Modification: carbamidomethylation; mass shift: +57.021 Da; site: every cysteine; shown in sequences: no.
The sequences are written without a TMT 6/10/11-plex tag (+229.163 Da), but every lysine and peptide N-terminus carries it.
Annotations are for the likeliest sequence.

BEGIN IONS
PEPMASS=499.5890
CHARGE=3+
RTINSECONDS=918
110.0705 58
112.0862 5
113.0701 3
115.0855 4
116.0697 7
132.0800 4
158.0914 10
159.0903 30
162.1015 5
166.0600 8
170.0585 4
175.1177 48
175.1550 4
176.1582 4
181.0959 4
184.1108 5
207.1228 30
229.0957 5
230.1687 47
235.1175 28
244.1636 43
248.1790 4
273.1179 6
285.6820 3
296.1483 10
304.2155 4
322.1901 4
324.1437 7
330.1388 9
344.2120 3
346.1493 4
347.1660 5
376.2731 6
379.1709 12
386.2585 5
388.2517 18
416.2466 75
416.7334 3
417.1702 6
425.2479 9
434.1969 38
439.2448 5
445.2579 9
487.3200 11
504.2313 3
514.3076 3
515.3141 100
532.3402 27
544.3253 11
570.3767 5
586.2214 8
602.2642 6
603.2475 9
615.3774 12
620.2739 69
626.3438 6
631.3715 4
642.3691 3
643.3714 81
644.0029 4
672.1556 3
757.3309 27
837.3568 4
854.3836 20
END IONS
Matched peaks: 175.1177: y1 +R; 347.1660: y3 +GD; 434.1969: y4 +S; 620.2739: y5 +W; 757.3309: y6 +H; 379.1709: y6 2+; 854.3836: y7 +P; 416.2466: b1 +W; 515.3141: b2 +V; 643.3714: b3 +Q; 439.2448: b5 2+ +PH; 158.0914: y1-NH3; 273.1179: y2-NH3; 330.1388: y3-NH3; 417.1702: y4-NH3; 602.2642: y5-H2O; 603.2475: y5-NH3; 837.3568: y7-NH3; 626.3438: b3-NH3; 388.2517: a1; 487.3200: a2; 615.3774: a3; 207.1228: int(PH-CO); 235.1175: int(PH); 296.1483: int(HW-CO); 324.1437: int(HW); 110.0705: Imm-H; 112.0862: Imm-R-NH3; 159.0903: Imm-W; 230.1687: cleaved tag
Match: WVQPHWSGDR, 99%
Modified residues: only the fixed ones | Molecular formula: C66[13C]4H98N19[15N]O17 | Theoretical neutral mass: 1495.7523 Da | Intensity explained: 78% | Bonds covered: 8 of 9 | Observed mass: 1495.745 Da | Order not shown by the fragments: G8-D9

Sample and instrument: The peptides come from proteins digested with trypsin. Fragmentation method: HCD.